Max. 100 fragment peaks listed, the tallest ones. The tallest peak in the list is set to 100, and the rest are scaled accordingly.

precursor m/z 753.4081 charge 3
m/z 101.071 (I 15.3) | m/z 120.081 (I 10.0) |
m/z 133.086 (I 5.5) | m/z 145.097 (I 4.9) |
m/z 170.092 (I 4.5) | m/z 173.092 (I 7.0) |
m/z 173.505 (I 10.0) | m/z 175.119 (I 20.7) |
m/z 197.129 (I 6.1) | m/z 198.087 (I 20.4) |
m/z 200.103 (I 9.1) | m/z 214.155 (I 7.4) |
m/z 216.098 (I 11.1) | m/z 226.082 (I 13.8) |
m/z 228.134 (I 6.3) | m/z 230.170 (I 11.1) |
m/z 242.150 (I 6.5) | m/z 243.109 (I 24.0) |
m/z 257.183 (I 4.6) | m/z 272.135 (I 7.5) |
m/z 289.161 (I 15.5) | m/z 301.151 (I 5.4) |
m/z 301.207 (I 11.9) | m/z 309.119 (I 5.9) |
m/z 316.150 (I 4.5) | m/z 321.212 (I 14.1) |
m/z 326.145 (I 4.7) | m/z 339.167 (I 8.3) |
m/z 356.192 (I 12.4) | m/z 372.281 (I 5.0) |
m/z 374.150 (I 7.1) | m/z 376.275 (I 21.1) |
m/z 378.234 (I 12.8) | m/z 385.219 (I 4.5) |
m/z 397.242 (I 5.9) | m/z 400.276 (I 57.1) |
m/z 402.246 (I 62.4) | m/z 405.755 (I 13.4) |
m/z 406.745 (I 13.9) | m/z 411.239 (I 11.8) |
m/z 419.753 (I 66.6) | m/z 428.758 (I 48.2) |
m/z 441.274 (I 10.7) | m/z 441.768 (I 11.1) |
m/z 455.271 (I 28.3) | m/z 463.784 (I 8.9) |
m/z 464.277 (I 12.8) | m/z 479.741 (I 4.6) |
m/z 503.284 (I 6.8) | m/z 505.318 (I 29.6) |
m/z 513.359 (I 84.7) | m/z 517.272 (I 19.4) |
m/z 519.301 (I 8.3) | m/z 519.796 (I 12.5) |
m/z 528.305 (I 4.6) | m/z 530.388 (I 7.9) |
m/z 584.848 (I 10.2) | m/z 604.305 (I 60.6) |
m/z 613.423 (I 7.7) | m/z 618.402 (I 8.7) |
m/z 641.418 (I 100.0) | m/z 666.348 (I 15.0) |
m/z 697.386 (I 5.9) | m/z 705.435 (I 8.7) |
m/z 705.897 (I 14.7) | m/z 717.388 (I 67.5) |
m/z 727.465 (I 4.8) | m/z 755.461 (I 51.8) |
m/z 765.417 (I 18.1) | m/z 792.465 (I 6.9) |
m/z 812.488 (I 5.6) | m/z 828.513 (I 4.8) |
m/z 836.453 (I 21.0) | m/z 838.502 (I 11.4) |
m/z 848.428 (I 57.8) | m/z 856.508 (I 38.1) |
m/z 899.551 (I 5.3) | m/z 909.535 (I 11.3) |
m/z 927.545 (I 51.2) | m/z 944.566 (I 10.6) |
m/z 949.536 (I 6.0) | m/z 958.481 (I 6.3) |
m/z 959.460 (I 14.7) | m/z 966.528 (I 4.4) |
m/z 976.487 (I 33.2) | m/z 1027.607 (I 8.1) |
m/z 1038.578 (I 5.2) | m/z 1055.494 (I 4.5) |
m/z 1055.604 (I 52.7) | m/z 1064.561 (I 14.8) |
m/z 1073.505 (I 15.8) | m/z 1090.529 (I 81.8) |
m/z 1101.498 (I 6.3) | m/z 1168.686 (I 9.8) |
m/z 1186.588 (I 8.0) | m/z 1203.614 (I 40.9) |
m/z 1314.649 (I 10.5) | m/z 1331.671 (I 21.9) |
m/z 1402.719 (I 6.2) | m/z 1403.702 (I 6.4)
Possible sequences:
  [TMT6plex]-AVLQNTAQINQMLSDLNR, probability 99%
Molecular formula: C92[13C]4H165N28[15N]O31S; Calculated mass: 2257.2052 Da; Error: -1.2 ppm; Matched intensity: 68%; Bond coverage: 17 of 17; Protein: MHC class II regulatory factor RFX1 (RFX1, P22670); Location: 763-780; Species: Homo sapiens; Measured neutral mass: 2257.202 Da; Stretches of unproven order: none
Peak identities: y1 175.119, y2 289.161, y3 402.246, y4 517.272, y5 604.305, y6 717.388, y7 848.428, y8 976.487, y9 1090.529, y10 1203.614, y11 1331.671, y12 1402.719, b1 301.207, b2 400.276, b3 513.359, b4 641.418, b5 755.461, b6 856.508, b7 927.545, b8 1055.604, b9 1168.686, y2-NH3 272.135, y3-NH3 385.219, y8-H2O 958.481, y8-NH3 959.460, y8-H2O 2+ 479.741, y9-NH3 1073.505, y10-NH3 1186.588, y11-NH3 1314.649, b6-H2O 838.502, b7-H2O 909.535, b8-NH3 1038.578, a2 372.281, a4 613.423, a5 727.465, a6 828.513, a7 899.551, a8 1027.607, int(TA-CO) 145.097, int(TA) 173.092, int(NT-H2O) 198.087, int(AQ) 200.103, int(LQ-CO) 214.155, int(NT) 216.098, int(IN) 228.134, int(LQ) 242.150, int(QN) 243.109, int(TAQ) 301.151, int(LSD) 316.150, int(LQN) 356.192, int(NQM) 374.150, Q immonium 101.071, intact tag 230.170

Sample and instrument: The sample was sourced from Homo sapiens. Phosphoproteomic comparison of non-functioning pituitary neuroendocrine tumours grouped as non-invasive/non-recurrent, invasive and recurrent, aiming to find phosphorylation markers of recurrence after surgery. Tumour lysates were pooled per subgroup, TMT 4-plex labelled, combined, fractionated into 12 fractions and each fraction run in duplicate. Recorded for this sample: material: pituitary tumour tissue; clinical group: non-functioning pituitary tumour; extract: TiO2 phosphopeptide enrichment; tmt channels: non-invasive/non-recurrent (126), invasive (127, 129), recurrent (130); fraction: bRPLC fraction 8. Proteins were subjected to digestion with trypsin. Instrument and fragmentation method: LTQ Orbitrap, HCD.